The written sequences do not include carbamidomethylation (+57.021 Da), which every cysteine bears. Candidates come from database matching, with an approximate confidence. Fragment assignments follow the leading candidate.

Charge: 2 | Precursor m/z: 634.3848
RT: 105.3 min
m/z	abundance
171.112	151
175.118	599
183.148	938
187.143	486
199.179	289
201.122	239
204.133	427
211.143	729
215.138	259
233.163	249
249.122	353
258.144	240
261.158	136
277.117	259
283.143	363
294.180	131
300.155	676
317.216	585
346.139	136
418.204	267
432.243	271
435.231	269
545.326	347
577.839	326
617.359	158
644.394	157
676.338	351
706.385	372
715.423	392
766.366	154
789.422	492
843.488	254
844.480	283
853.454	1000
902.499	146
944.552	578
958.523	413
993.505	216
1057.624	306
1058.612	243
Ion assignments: 183.148 a2; 211.143 b2; 317.216 y3; 204.133 y2; 545.326 y5; 577.839 y11++; 1057.624 y10; 432.243 y4; 843.488 y8; 644.394 y6
Ranked matches:
1. LPLTQAVLDLGK [very high]
PTMs: none; Chemical formula: C58H102N14O17; Calculated mass: 1266.7547 Da; Precursor error: +0.2 ppm; Backbone bonds with an ion: 8 of 11; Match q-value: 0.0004; Neutral mass: 1266.755 Da

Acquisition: Protease for the digest: trypsin. Tandem mass spectra were obtained on Q Exactive.